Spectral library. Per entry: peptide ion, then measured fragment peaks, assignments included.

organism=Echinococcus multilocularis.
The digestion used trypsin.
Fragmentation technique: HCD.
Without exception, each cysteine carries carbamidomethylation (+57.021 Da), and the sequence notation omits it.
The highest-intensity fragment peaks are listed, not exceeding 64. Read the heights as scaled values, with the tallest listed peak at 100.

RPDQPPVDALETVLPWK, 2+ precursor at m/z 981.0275
ion at 136.0758, 8
ion at 147.1130, 9 [y1]
ion at 159.0913, 7 [imm. W]
ion at 167.0830, 2
ion at 169.1335, 2
ion at 175.1196, 4
ion at 183.1497, 3 [internal LP-CO]
ion at 185.1290, 3 [internal AL]
ion at 195.0770, 2
ion at 195.1129, 3 [internal PP]
ion at 201.1235, 3 [internal TV]
ion at 211.1431, 4 [internal LP]
ion at 213.0878, 5 [internal PD]
ion at 253.1771, 12
ion at 254.1610, 12 [b2]
ion at 256.1446, 25 [internal PW-CO]
ion at 284.1391, 49 [internal PW]
ion at 302.1507, 3
ion at 302.6489, 7
ion at 306.1448, 3
ion at 315.1813, 3 [y2-H2O]
ion at 326.1721, 3
ion at 333.1920, 23 [y2]
ion at 351.1757, 4 [b3-H2O]
ion at 369.1880, 43 [b3]
ion at 412.2350, 6 [y3-H2O]
ion at 430.2446, 100 [y3]
ion at 453.2239, 4 [b8++]
ion at 474.2583, 2
ion at 480.2396, 3
ion at 488.7455, 20 [b9++]
ion at 497.2472, 16 [b4]
ion at 543.3292, 18 [y4]
ion at 545.2878, 16 [b10++]
ion at 609.8085, 13 [b11++]
ion at 651.3280, 21 [b12-H2O++]
ion at 660.3347, 13 [b12++]
ion at 700.8607, 8 [b13-H2O++]
ion at 709.8694, 3 [b13++]
ion at 743.4437, 3 [y6]
ion at 766.4066, 2 [b14++]
ion at 790.4247, 5 [b7]
ion at 888.4189, 3 [b8-NH3]
ion at 905.4466, 23 [b8]
ion at 963.4974, 4
ion at 972.5161, 3 [precursor-NH3++]
ion at 976.4860, 17 [b9]
ion at 1056.6031, 4 [y9]
ion at 1089.5706, 8 [b10]
ion at 1218.6135, 7 [b11]
ion at 1301.6411, 6 [b12-H2O]
ion at 1319.6587, 5 [b12]
ion at 1323.6316, 2
ion at 1390.7238, 8 [a13]
ion at 1391.7439, 4
ion at 1400.7092, 2 [b13-H2O]
ion at 1418.7296, 12 [b13]
ion at 1486.8016, 3
ion at 1487.8127, 3
ion at 1503.8162, 18 [a14]
ion at 1513.8008, 2 [b14-H2O]
ion at 1514.7668, 4
ion at 1531.8119, 35 [b14]
ion at 1575.8354, 3 [y14-NH3]
ID confidence: secure, 99%

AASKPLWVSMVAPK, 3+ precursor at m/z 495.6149
ion at 104.0531, 6 [imm. M]
ion at 110.0716, 15
ion at 115.0869, 33 [a2]
ion at 120.0810, 34
ion at 129.1024, 78 [y1-H2O]
ion at 130.0654, 29
ion at 130.0863, 15 [y1-NH3]
ion at 132.0807, 9
ion at 136.0758, 53
ion at 143.0815, 28 [b2]
ion at 143.1178, 6 [internal VA-CO]
ion at 147.1129, 35 [y1]
ion at 157.0971, 5
ion at 159.0764, 6 [internal AS]
ion at 159.0915, 78 [imm. W]
ion at 169.0968, 8 [internal AP]
ion at 170.0595, 5
ion at 171.1130, 6 [internal VA]
ion at 175.1194, 12
ion at 183.1494, 16 [internal PL-CO]
ion at 185.1648, 5
ion at 187.0868, 6
ion at 191.0851, 11 [internal SM-CO]
ion at 200.1393, 7
ion at 207.1129, 24
ion at 211.1443, 18 [internal PL]
ion at 215.7356, 29
ion at 216.1341, 14 [internal SK]
ion at 219.0802, 18 [internal SM]
ion at 226.1553, 17 [y2-H2O]
ion at 228.1352, 5 [b5++]
ion at 235.1165, 5
ion at 235.1439, 32
ion at 244.1655, 100 [y2]
ion at 244.1932, 6
ion at 260.1975, 6
ion at 263.1390, 7
ion at 302.6279, 8
ion at 302.6706, 7
ion at 315.2027, 26 [y3]
ion at 318.1477, 17 [internal VSM]
ion at 389.1821, 5 [internal SMVA]
ion at 397.2226, 23 [internal PLW]
ion at 414.2701, 18 [y4]
ion at 456.3151, 5
ion at 457.3221, 6
ion at 472.2886, 6
ion at 517.3344, 6
ion at 525.3174, 6 [internal KPLW]
ion at 536.3039, 6
ion at 545.3115, 8 [y5]
ion at 550.3358, 6 [b6-H2O]
ion at 568.3450, 9 [b6]
ion at 569.3397, 26
ion at 612.3503, 10
ion at 616.3990, 5
ion at 632.3440, 43 [y6]
ion at 635.3682, 5
ion at 729.4849, 19
ion at 731.4117, 13 [y7]
ion at 743.4449, 5
ion at 754.4175, 17 [b7]
ion at 917.4863, 7 [y8]
ion at 1127.6284, 8 [y10]
ID confidence: secure, 99%

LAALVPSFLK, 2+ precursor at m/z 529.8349
ion at 84.0452, 3
ion at 84.0815, 4 [imm. K-NH3]
ion at 86.0971, 100 [imm. L/I]
ion at 102.0552, 3
ion at 110.0714, 3
ion at 115.0871, 3
ion at 120.0811, 10 [imm. F]
ion at 129.1027, 6 [y1-H2O]
ion at 130.0865, 3 [y1-NH3]
ion at 136.0761, 5
ion at 147.1129, 9 [y1]
ion at 157.1336, 55 [a2]
ion at 159.0916, 2
ion at 167.0815, 4 [internal PS-H2O]
ion at 169.1334, 2 [internal VP-CO]
ion at 175.1192, 3
ion at 183.1496, 2
ion at 185.0920, 5 [internal PS]
ion at 185.1286, 70 [b2]
ion at 185.1655, 3 [internal LV-CO]
ion at 187.1456, 2
ion at 197.1285, 2 [internal VP]
ion at 211.1446, 6
ion at 213.1606, 3 [internal LV]
ion at 215.7417, 2
ion at 215.7566, 5
ion at 215.7812, 9
ion at 239.1751, 3
ion at 256.1661, 38 [b3]
ion at 260.1979, 5 [y2]
ion at 263.1494, 3
ion at 284.1397, 4
ion at 284.1953, 6 [internal ALV]
ion at 296.1807, 2 [y5++]
ion at 302.6307, 5
ion at 302.6724, 2
ion at 312.1552, 3
ion at 314.1487, 9 [internal PSF-H2O]
ion at 327.1766, 3
ion at 332.1599, 18 [internal PSF]
ion at 333.1958, 2
ion at 341.2556, 7
ion at 355.2338, 3 [internal AALV]
ion at 375.7042, 3
ion at 407.2663, 7 [y3]
ion at 409.2099, 2
ion at 417.2492, 9
ion at 430.2457, 7
ion at 431.2409, 3
ion at 445.2444, 10 [internal PSFL]
ion at 476.2885, 2 [y4-H2O]
ion at 494.2982, 3 [y4]
ion at 516.3121, 2
ion at 525.2877, 4
ion at 543.3303, 2
ion at 544.3185, 3
ion at 566.7954, 4
ion at 573.3412, 4 [y5-H2O]
ion at 591.3505, 67 [y5]
ion at 690.4187, 15 [y6]
ion at 803.5010, 5 [y7]
ion at 874.5389, 11 [y8]
ion at 945.5806, 4 [y9]
ion at 946.5670, 2
ID confidence: secure, 99%